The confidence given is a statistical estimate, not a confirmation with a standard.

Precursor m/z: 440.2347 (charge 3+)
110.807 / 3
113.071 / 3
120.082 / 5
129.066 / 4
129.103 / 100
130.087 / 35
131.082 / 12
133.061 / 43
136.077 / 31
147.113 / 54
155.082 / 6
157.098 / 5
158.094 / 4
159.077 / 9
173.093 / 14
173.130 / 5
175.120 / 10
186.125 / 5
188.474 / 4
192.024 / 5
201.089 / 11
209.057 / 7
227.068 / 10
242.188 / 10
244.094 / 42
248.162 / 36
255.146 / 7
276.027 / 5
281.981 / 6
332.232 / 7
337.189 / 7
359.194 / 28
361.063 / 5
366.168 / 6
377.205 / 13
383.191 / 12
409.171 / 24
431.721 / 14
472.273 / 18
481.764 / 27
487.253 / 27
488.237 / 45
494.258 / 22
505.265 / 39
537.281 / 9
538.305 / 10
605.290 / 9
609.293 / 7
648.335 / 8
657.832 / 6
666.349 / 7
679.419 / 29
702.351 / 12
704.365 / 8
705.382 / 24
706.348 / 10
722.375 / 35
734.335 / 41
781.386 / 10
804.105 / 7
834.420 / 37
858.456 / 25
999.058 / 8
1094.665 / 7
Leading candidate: DQLKESLQETK
Posterior probability: 99%
Mods: none; Calculated mass: 1317.6776 Da; Precursor error: +3.5 ppm; Explained intensity: 48%; Cleavages seen: 8 of 10; Protein match: Centromere-associated protein E (CENPE, Q02224); Location: 1906-1916; Protein's organism: Homo sapiens; Stretches of unproven order: D1-Q2, S6-L7
Peak annotations:
110.807 / 3 <unassigned>
113.071 / 3 <unassigned>
120.082 / 5 <unassigned>
129.066 / 4 <unassigned>
129.103 / 100 <y1-H2O>
130.087 / 35 <y1-NH3>
131.082 / 12 <unassigned>
133.061 / 43 <unassigned>
136.077 / 31 <unassigned>
147.113 / 54 <y1>
155.082 / 6 <unassigned>
157.098 / 5 <unassigned>
158.094 / 4 <unassigned>
159.077 / 9 <unassigned>
173.093 / 14 <unassigned>
173.130 / 5 <unassigned>
175.120 / 10 <unassigned>
186.125 / 5 <unassigned>
188.474 / 4 <unassigned>
192.024 / 5 <unassigned>
201.089 / 11 <unassigned>
209.057 / 7 <unassigned>
227.068 / 10 <b2-NH3>
242.188 / 10 <unassigned>
244.094 / 42 <b2>
248.162 / 36 <y2>
255.146 / 7 <unassigned>
276.027 / 5 <unassigned>
281.981 / 6 <unassigned>
332.232 / 7 <unassigned>
337.189 / 7 <unassigned>
359.194 / 28 <y3-H2O>
361.063 / 5 <unassigned>
366.168 / 6 <unassigned>
377.205 / 13 <y3>
383.191 / 12 <unassigned>
409.171 / 24 <unassigned>
431.721 / 14 <unassigned>
472.273 / 18 <unassigned>
481.764 / 27 <y8 2+>
487.253 / 27 <y4-H2O>
488.237 / 45 <y4-NH3>
494.258 / 22 <unassigned>
505.265 / 39 <y4>
537.281 / 9 <unassigned>
538.305 / 10 <y9 2+>
605.290 / 9 <unassigned>
609.293 / 7 <unassigned>
648.335 / 8 <unassigned>
657.832 / 6 <unassigned>
666.349 / 7 <unassigned>
679.419 / 29 <unassigned>
702.351 / 12 <unassigned>
704.365 / 8 <unassigned>
705.382 / 24 <y6>
706.348 / 10 <unassigned>
722.375 / 35 <unassigned>
734.335 / 41 <unassigned>
781.386 / 10 <unassigned>
804.105 / 7 <unassigned>
834.420 / 37 <y7>
858.456 / 25 <unassigned>
999.058 / 8 <unassigned>
1094.665 / 7 <unassigned>

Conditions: The sample was taken from Homo sapiens. Digestion enzyme: trypsin. Spectra were acquired by HCD fragmentation.